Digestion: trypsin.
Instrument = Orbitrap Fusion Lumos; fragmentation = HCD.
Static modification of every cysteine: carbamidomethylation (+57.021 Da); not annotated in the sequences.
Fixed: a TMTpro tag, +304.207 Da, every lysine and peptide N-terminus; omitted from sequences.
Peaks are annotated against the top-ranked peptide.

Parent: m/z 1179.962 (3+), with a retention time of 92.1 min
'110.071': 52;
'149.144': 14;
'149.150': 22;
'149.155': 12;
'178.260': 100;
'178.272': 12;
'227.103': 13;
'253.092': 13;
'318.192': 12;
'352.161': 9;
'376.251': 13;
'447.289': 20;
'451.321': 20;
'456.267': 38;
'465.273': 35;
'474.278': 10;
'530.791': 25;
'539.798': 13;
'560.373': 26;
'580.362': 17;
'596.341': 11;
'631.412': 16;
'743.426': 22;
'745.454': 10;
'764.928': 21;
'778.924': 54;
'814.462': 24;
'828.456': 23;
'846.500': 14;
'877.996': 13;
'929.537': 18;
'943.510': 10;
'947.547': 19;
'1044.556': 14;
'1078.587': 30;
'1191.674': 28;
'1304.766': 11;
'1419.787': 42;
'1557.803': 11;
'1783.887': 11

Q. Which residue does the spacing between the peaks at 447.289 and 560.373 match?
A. Delta = 113.084; match: leucine or isoleucine (L/I) (residue mass 113.084).

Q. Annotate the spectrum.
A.
- 451.321: y1+
- 580.362: y2+
- 743.426: y3+
- 814.462: y4+
- 943.510: y5+
- 1044.556: y6+
- 1557.803: y11+
- 1783.887: y13+
- 376.251: b1+
- 447.289: b2+
- 560.373: b3+
- 631.412: b4+
- 745.454: b6+
- 846.500: b7+
- 947.547: b8+
- 1078.587: b9+
- 1191.674: b10+
- 1304.766: b11+
- 1419.787: b12+
- 778.924: b13++
- 828.456: b14++
- 877.996: b15++
- 929.537: b8-H2O+
- 227.103: internal PE
- 253.092: internal DH
- 352.161: internal DHV
- 110.071: imm H

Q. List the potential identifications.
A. AALAGGTTMIIDHVVPEPESSLTEAYEK (prob. 0.99)

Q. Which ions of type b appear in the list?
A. b1, b2, b3, b4, b6, b7, b8, b9, b10, b11, b12, b13, b14 and b15.

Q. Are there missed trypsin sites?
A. There are none.